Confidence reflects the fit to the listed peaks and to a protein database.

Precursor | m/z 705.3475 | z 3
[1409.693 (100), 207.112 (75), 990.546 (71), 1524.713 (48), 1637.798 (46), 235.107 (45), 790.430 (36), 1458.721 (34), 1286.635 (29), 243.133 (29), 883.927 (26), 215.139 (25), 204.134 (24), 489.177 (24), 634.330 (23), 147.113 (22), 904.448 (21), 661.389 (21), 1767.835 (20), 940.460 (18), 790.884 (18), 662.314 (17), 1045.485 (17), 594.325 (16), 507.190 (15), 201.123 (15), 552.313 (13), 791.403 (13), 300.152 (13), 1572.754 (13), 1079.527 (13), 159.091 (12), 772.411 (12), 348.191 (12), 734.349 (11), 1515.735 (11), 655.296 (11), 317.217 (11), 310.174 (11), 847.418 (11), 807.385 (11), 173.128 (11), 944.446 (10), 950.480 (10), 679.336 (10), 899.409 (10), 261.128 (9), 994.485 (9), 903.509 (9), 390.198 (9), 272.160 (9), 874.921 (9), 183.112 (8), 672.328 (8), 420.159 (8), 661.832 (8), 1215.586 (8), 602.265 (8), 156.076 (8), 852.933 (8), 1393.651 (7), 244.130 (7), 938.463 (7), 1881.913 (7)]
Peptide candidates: {"SFIEISDDKED(cam)AINYLGK": "65%", "SFIEISDDKE(cam)DAINYLGK": "5%"}
The peaks do not settle the modification site.
Measured neutral mass: 2113.021 Da
Labelled peaks (top candidate):
[1409.693 (100) ?, 207.112 (75) a2, 990.546 (71) ?, 1524.713 (48) y13, 1637.798 (46) y14, 235.107 (45) b2, 790.430 (36) ?, 1458.721 (34) ?, 1286.635 (29) ?, 243.133 (29) ?, 883.927 (26) y15^2, 215.139 (25) ?, 204.134 (24) y2, 489.177 (24) ?, 634.330 (23) ?, 147.113 (22) y1, 904.448 (21) ?, 661.389 (21) ?, 1767.835 (20) ?, 940.460 (18) y16^2, 790.884 (18) ?, 662.314 (17) ?, 1045.485 (17) ?, 594.325 (16) y5, 507.190 (15) ?, 201.123 (15) ?, 552.313 (13) ?, 791.403 (13) ?, 300.152 (13) ?, 1572.754 (13) ?, 1079.527 (13) y9, 159.091 (12) ?, 772.411 (12) ?, 348.191 (12) b3, 734.349 (11) ?, 1515.735 (11) ?, 655.296 (11) ?, 317.217 (11) y3, 310.174 (11) ?, 847.418 (11) ?, 807.385 (11) ?, 173.128 (11) ?, 944.446 (10) ?, 950.480 (10) ?, 679.336 (10) ?, 899.409 (10) b15^2, 261.128 (9) ?, 994.485 (9) ?, 903.509 (9) ?, 390.198 (9) ?, 272.160 (9) ?, 874.921 (9) y15-18^2, 183.112 (8) ?, 672.328 (8) ?, 420.159 (8) ?, 661.832 (8) y11^2, 1215.586 (8) ?, 602.265 (8) ?, 156.076 (8) ?, 852.933 (8) ?, 1393.651 (7) ?, 244.130 (7) ?, 938.463 (7) ?, 1881.913 (7) ?]

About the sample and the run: Species of origin: Flavobacterium johnsoniae. Conditions of this sample: strain: CJ1827 (streptomycin-resistant derivative of ATCC 17061); material: cell lysate; medium: Casitone Yeast Extract (CYE); extract: anti-GFP co-immunoprecipitation after DSSO cross-linking. Digestion protease: trypsin. Tandem mass spectra were obtained on Q Exactive Plus. The peak lists were processed by MaxQuant, which moves fragments of known charge to their 1+ m/z.